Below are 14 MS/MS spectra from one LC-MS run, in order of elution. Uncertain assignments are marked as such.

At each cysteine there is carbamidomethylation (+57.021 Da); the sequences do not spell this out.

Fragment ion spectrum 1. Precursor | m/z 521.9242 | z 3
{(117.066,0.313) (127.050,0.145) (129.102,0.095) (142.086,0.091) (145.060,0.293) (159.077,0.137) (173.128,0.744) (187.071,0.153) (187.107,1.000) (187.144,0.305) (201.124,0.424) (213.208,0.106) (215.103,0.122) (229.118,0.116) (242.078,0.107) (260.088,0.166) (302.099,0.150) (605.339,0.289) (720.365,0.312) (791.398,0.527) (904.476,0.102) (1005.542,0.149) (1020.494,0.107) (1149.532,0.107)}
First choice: GSDADITIADAGSSRK (0.90)
Backbone bonds with an ion: 7 of 15 | Observed mass: 1562.751 Da
Assigned peaks: 117.066 [a2], 127.050 [b2-18], 129.102 [y1-18], 145.060 [b2], 242.078 [b3-18], 260.088 [b3], 302.099 [int(DAD)], 605.339 [y6], 720.365 [y7], 791.398 [y8], 904.476 [y9], 1005.542 [y10]

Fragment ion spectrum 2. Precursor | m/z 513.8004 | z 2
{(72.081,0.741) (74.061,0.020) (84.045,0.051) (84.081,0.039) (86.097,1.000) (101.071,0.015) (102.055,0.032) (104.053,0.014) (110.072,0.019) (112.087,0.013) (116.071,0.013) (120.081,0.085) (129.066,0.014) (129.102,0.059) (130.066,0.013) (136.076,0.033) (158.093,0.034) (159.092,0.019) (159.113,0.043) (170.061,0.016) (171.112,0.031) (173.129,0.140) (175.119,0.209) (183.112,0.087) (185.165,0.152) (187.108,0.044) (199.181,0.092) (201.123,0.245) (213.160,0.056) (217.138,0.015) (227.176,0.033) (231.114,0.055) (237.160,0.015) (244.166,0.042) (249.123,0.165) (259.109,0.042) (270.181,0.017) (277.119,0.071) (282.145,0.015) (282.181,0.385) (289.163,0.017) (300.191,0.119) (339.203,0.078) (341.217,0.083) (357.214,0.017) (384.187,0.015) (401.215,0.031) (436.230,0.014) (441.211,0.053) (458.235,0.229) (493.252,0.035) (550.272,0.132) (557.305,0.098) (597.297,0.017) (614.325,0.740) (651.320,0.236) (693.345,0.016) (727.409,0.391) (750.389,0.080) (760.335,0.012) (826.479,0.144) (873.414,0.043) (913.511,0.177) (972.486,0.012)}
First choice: ISVIGVGPER (0.99)
Backbone bonds with an ion: 8 of 9 | Observed mass: 1025.586 Da
Assigned peaks: 72.081 [immonium V], 84.045 [immonium E-18], 86.097 [immonium L/I], 102.055 [immonium E], 112.087 [immonium R-17], 158.093 [y1-17], 159.113 [int(SV-28)], 171.112 [int(IG)], 173.129 [a2], 175.119 [y1], 183.112 [b2-18], 185.165 [int(VI-28)], 187.108 [int(SV)], 201.123 [b2], 213.160 [int(VI)], 270.181 [int(VIG)], 282.181 [b3-18], 300.191 [b3], 357.214 [int(SVIG)], 384.187 [y3-17], 401.215 [y3], 441.211 [y4-17], 458.235 [y4], 557.305 [y5], 597.297 [y6-17], 614.325 [y6], 727.409 [y7], 826.479 [y8], 913.511 [y9]

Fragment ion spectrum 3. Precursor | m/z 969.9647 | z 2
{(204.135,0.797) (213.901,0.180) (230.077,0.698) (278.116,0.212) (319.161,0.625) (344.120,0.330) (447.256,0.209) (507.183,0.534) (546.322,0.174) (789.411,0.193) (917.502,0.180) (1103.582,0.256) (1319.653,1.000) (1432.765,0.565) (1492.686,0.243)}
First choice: NDNYLSEWKNEVKDGK (0.99)
Backbone bonds with an ion: 11 of 15 | Observed mass: 1937.915 Da
Assigned peaks: 204.135 [y2], 230.077 [b2], 278.116 [int(NY)], 319.161 [y3], 344.120 [b3], 447.256 [y4], 507.183 [b4], 546.322 [y5], 789.411 [y7], 917.502 [y8], 1103.582 [y9], 1319.653 [y11], 1492.686 [b12]

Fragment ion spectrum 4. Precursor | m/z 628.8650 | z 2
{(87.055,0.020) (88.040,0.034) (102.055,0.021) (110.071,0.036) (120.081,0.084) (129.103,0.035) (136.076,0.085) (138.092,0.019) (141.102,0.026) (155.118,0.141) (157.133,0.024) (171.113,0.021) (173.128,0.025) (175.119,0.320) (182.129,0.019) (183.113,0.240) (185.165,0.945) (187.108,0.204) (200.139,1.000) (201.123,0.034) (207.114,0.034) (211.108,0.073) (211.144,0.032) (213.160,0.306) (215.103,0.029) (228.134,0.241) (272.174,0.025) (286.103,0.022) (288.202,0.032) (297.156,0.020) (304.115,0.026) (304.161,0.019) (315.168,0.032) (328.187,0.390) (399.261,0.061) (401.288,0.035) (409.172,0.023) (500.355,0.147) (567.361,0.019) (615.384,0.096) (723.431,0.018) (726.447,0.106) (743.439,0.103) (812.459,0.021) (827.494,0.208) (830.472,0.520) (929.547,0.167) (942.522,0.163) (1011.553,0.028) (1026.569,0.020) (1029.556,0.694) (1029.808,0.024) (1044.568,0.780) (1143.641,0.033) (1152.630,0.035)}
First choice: LVDVSQDVIIR (0.99)
Backbone bonds with an ion: 10 of 10 | Observed mass: 1255.715 Da
Assigned peaks: 88.040 [immonium D], 175.119 [y1], 185.165 [a2], 187.108 [int(VS)], 213.160 [b2], 215.103 [int(VD)], 288.202 [y2], 328.187 [b3], 401.288 [y3], 500.355 [y4], 615.384 [y5], 743.439 [y6], 812.459 [y7-18], 830.472 [y7], 929.547 [y8], 1026.569 [y9-18], 1044.568 [y9], 1143.641 [y10]
Probably co-isolated: NLSDTVPLIER [z=2] - 228.134 [b2], 304.161 [y2], 315.168 [b3], 726.447 [y6], 827.494 [y7], 942.522 [y8], 1029.556 [y9]

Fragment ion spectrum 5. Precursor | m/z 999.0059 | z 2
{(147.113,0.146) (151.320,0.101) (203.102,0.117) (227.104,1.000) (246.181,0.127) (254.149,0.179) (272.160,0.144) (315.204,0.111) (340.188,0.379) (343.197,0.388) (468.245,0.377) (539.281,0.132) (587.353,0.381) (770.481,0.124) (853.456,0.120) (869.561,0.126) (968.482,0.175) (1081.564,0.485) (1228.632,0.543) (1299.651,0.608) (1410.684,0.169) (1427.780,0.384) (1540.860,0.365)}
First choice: TEPELQAFLDEHGGAGVVK (0.90)
Backbone bonds with an ion: 7 of 18 | Observed mass: 1995.997 Da
Assigned peaks: 147.113 [y1], 203.102 [a2], 227.104 [int(EP)], 246.181 [y2], 340.188 [int(PEL)], 468.245 [int(PELQ)], 539.281 [int(PELQA)], 587.353 [y7], 853.456 [y9], 968.482 [y10], 1081.564 [y11], 1228.632 [y12]

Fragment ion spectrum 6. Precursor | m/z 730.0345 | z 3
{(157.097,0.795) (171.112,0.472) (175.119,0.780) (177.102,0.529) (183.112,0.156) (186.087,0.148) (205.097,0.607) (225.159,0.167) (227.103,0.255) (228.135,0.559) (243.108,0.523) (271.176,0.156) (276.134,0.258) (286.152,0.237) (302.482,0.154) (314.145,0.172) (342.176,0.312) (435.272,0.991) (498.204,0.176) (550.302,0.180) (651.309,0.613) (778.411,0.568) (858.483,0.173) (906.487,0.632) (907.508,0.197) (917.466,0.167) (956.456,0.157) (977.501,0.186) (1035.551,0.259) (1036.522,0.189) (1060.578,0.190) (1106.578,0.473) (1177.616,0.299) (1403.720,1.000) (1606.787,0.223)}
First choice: GVIGGAGASDPEAAEKVEDLFR (0.90)
Backbone bonds with an ion: 9 of 21 | Observed mass: 2187.082 Da
Assigned peaks: 157.097 [b2], 171.112 [int(IG)], 175.119 [y1], 186.087 [int(GGA)], 227.103 [int(PE)], 228.135 [int(IGG)], 243.108 [int(GGAG)], 435.272 [y3], 550.302 [y4], 778.411 [y6], 1035.551 [y8], 1106.578 [y9], 1177.616 [y10], 1403.720 [y12]

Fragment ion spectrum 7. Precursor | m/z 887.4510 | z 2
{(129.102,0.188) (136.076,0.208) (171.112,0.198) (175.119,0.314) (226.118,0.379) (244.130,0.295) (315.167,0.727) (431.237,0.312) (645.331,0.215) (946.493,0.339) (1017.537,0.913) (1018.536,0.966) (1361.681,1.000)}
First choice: GSVAVDDIATTVVDAANR (0.90)
Backbone bonds with an ion: 7 of 17 | Observed mass: 1772.887 Da
Assigned peaks: 171.112 [int(VA)], 175.119 [y1], 226.118 [b3-18], 244.130 [b3], 315.167 [b4], 431.237 [y4], 645.331 [y6], 946.493 [y9], 1017.537 [y10], 1018.536 [y10 M+1]

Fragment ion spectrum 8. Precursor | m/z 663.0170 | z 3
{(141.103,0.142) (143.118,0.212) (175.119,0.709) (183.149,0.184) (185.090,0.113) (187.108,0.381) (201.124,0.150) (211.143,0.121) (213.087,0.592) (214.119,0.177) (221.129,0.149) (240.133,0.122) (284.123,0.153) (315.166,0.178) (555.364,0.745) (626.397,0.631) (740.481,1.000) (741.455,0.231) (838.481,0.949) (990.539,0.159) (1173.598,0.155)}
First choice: GGVTGIEVTFSTPDAPAVIR (0.90)
Backbone bonds with an ion: 6 of 19 | Observed mass: 1986.029 Da
Assigned peaks: 175.119 [y1], 185.090 [int(PD-28)], 201.124 [int(VT)], 213.087 [int(PD)], 214.119 [b3], 240.133 [int(APA)], 284.123 [int(PDA)], 315.166 [b4], 555.364 [y5], 626.397 [y6], 838.481 [y8]

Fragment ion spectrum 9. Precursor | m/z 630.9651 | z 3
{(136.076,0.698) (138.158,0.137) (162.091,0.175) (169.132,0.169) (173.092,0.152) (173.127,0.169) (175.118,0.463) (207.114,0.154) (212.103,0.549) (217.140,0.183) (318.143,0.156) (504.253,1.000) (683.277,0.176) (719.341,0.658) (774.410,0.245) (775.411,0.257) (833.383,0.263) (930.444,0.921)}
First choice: FSMFSTFIPNSQGAGGSR (0.90)
Backbone bonds with an ion: 5 of 17 | Observed mass: 1889.873 Da
Assigned peaks: 175.118 [y1], 207.114 [a2], 212.103 [int(PN)], 504.253 [y6], 683.277 [b6-18], 719.341 [y8], 833.383 [y9], 930.444 [y10]

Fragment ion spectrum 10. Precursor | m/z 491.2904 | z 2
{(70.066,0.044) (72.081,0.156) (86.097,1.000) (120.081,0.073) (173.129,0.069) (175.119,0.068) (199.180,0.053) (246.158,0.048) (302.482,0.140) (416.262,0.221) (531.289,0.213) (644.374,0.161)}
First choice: (-17.03)-QLIIDGIAR (0.99)
Backbone bonds with an ion: 5 of 8 | Observed mass: 980.566 Da
Assigned peaks: 86.097 [immonium L/I], 175.119 [y1], 246.158 [y2], 416.262 [y4], 531.289 [y5], 644.374 [y6]

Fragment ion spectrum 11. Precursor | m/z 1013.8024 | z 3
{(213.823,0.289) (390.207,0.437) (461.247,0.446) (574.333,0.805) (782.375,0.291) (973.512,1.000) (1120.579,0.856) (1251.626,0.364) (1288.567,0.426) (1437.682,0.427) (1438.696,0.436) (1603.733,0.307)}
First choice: GTDRIEDASVEDWQWMFDANVLASQR (0.90)
Backbone bonds with an ion: 8 of 25 | Observed mass: 3038.385 Da
Assigned peaks: 390.207 [y3], 461.247 [y4], 574.333 [y5], 973.512 [y9], 1120.579 [y10], 1251.626 [y11], 1288.567 [b12], 1437.682 [y12], 1438.696 [y12 M+1]

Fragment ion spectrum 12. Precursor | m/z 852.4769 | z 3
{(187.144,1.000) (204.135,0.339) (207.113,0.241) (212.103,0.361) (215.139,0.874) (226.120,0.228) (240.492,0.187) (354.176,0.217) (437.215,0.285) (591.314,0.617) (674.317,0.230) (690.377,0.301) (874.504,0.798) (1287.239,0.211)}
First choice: TILPNFSLDIPAGQTIALVGTTGAGK (0.60) / none of these (0.40)
Observed mass: 2554.409 Da
Assigned peaks: 187.144 [a2], 204.135 [y2], 212.103 [int(PN)], 215.139 [b2], 226.120 [int(PAG)], 354.176 [int(PAGQ)], 591.314 [y7], 674.317 [int(PNFSLD)], 690.377 [y8], 874.504 [y10]

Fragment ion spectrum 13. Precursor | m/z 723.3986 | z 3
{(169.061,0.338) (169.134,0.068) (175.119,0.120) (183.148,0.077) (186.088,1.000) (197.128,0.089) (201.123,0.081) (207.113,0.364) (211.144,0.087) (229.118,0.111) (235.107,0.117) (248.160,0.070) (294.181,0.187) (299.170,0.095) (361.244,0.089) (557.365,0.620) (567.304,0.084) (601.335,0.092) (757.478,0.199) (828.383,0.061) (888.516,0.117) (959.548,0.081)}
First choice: GQIPLLQDCLAAMSIPVLTK (0.90)
Backbone bonds with an ion: 8 of 19 | Observed mass: 2167.174 Da
Assigned peaks: 169.061 [b2-17], 169.134 [int(PV-28)], 183.148 [int(IP-28)], 186.088 [b2], 197.128 [int(PV)], 201.123 [int(SI)], 211.144 [int(IP)], 248.160 [y2], 299.170 [b3], 361.244 [y3], 557.365 [y5], 757.478 [y7], 888.516 [y8], 959.548 [y9]

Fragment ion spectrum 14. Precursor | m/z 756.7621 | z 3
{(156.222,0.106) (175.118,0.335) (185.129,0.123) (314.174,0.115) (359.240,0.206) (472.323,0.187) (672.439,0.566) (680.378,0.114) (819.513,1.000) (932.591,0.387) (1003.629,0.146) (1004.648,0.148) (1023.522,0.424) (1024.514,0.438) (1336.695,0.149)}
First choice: ASTGHLLGGTGALEAIFSLLALR (0.90)
Backbone bonds with an ion: 9 of 22 | Observed mass: 2267.264 Da
Assigned peaks: 175.118 [y1], 185.129 [int(AL)], 359.240 [y3], 472.323 [y4], 672.439 [y6], 680.378 [b7], 819.513 [y7], 932.591 [y8], 1003.629 [y9], 1023.522 [b12], 1336.695 [b15]

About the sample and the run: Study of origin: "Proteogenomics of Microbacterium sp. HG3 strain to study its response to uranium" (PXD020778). The biological material was derived from Microbacterium sp. Experimental condition: strain: HG3. Proteins were subjected to digestion with trypsin. Data acquired on Q Exactive HF.